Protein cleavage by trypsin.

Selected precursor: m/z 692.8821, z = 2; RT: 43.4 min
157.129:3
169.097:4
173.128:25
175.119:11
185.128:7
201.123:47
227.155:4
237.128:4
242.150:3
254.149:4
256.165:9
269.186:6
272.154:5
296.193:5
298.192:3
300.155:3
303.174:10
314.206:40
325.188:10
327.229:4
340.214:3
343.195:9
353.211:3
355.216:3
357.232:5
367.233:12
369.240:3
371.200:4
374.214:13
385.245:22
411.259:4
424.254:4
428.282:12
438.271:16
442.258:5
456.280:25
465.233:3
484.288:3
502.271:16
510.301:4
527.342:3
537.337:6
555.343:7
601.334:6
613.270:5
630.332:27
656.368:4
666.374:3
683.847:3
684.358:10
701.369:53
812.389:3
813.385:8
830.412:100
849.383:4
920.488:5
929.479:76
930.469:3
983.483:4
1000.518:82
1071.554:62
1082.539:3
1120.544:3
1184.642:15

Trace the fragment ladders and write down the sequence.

The precursor ion at m/z 692.8821 carries charge 2+, so its neutral mass is 1383.750 Da.

y series, read from the C-terminus, beginning at water plus a proton (19.018):
y1 175.119: +156.101 = R
y2 303.174: +128.055 = Q
y3 374.214: +71.040 = A
y4 502.271: +128.057 = Q
y5 630.332: +128.061 = Q
y6 701.369: +71.037 = A
y7 830.412: +129.043 = E
y8 929.479: +99.067 = V
y9 1000.518: +71.039 = A
y10 1071.554: +71.036 = A
y11 1184.642: +113.088 = L/I
MH+ - last y ion: 200.11 = a gap that may be L/I + S, or T + V (this step gives no order)

b series from the N-terminal end, starting value H+ (1.007):
b2 201.123: +200.116 = a gap that may be L/I + S, or T + V (this step gives no order)
b3 314.206: +113.083 = L/I
b4 385.245: +71.039 = A
b5 456.280: +71.035 = A

So far the sequence reads <200.116>LAAVEAQQAQR, with masses in place of the unread parts. L = Leu or Ile.

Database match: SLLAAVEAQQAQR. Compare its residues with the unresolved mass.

200.116 Da is SL, whose residues add up to 200.116.
The whole peptide comes to 1383.747 Da, against 1383.750 measured.

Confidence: 99%
Peaks accounted for: a2+ 173.128, y1+ 175.119, LA internal 185.128, b2+ 201.123, AAV internal 242.150, LAA internal 256.165, b3-H2O+ 296.193, AVE internal 300.155, y2+ 303.174, b3+ 314.206, b4-H2O+ 367.233, y3+ 374.214, b4+ 385.245, b5-H2O+ 438.271, b5+ 456.280, y4+ 502.271, b6-H2O+ 537.337, y5+ 630.332, y6+ 701.369, y7-NH3+ 813.385, y7+ 830.412, y8+ 929.479, y9-NH3+ 983.483, y9+ 1000.518, y10+ 1071.554, y11+ 1184.642